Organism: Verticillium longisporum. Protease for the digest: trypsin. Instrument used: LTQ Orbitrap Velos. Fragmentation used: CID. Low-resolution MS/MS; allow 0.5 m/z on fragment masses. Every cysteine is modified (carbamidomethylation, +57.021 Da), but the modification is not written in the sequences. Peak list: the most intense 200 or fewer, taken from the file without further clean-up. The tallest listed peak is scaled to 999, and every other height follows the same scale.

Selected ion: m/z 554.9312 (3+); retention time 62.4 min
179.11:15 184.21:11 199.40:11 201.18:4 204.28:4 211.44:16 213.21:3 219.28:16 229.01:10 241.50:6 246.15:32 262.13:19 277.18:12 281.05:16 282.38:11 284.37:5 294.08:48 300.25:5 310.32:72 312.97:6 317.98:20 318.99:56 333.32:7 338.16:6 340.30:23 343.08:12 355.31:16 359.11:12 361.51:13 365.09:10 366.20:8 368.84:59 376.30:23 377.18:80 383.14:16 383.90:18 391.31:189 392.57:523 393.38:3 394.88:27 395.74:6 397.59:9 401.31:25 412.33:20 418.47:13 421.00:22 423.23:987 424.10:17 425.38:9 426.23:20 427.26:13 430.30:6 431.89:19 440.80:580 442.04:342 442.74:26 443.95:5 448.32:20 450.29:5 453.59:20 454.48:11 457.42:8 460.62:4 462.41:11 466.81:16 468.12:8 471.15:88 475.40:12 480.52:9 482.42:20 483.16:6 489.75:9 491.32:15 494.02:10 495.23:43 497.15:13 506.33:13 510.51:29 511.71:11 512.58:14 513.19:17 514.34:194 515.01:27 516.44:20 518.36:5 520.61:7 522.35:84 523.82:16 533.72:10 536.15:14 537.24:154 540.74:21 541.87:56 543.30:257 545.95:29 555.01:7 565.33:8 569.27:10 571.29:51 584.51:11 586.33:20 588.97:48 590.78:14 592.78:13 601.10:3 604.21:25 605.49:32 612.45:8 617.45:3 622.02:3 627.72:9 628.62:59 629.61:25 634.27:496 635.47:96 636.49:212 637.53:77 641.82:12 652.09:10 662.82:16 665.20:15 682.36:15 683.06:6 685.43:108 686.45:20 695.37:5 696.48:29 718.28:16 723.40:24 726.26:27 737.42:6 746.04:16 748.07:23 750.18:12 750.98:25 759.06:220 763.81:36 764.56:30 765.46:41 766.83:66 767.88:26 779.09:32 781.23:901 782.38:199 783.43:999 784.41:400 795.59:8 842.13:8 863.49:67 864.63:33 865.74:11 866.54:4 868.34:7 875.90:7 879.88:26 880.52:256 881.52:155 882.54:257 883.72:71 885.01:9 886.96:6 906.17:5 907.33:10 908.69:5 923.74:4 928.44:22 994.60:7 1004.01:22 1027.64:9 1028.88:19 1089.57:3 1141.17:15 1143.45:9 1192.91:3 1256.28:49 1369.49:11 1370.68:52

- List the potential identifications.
  DPSGNYFVFNDIFK
Confidence: 99%
Could also be: none

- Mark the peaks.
  294.08 is y2, 391.31 is b7++, 392.57 is y6++, 440.80 is b8++, 471.15 is b5, 514.34 is b9++, 522.35 is y4, 571.29 is b10++, 634.27 is b6, 635.47 is b6 isotope, 636.49 is y5, 637.53 is y5 isotope, 685.43 is b12++, 759.06 is b13++, 781.23 is b7, 782.38 is b7 isotope, 783.43 is y6, 784.41 is y6 isotope, 880.52 is b8, 881.52 is b8 isotope, 882.54 is y7, 883.72 is y7 isotope

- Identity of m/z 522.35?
  The ion y4 gives the peak at m/z 522.35; it corresponds to the last 4 residues (DIFK), charge 1+.